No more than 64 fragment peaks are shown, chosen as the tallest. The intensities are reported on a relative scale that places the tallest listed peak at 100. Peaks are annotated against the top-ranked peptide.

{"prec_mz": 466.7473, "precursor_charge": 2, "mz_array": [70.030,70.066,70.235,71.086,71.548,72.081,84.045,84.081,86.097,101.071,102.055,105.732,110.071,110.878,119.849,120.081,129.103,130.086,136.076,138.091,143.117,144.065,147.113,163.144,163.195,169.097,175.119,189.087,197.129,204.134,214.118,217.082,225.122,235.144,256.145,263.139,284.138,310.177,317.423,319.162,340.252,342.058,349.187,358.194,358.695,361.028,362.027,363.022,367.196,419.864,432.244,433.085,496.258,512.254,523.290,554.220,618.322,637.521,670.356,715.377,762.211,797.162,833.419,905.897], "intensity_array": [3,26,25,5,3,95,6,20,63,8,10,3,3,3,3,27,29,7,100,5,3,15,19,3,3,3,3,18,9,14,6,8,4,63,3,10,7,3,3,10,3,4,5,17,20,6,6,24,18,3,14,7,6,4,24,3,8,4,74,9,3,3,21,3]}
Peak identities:
imm. V: 72.081
imm. K-NH3: 84.081
imm. F: 120.081
y(1)-H2O: 129.103
y(1)-NH3: 130.086
imm. Y: 136.076
y(1): 147.113
int GVG: 214.118
y(4)-NH3^2: 225.122
a(2): 235.144
b(2): 263.139
y(2): 310.177
y(3)-H2O: 349.187
y(3): 367.196
y(5): 523.290
y(6): 670.356
y(7): 833.419
Suggested sequence: VYFGVGYK 0.99
Formula: C47H65N9O11; Precursor mass error: -0.3 ppm; Bond coverage: 6 of 7; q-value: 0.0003; From protein: Long-chain fatty acid transport protein (SAMN05444388_101530, A0A1M5GR50); Precursor neutral mass: 931.480 Da; Order not fixed by the main ion series: G4-V5

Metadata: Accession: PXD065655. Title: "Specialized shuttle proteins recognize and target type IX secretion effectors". The sample was sourced from Flavobacterium johnsoniae. The peptides come from proteins digested with trypsin. Instrument: Q Exactive Plus. Processing: isotope clusters collapsed and converted to charge 1; other peaks left as measured.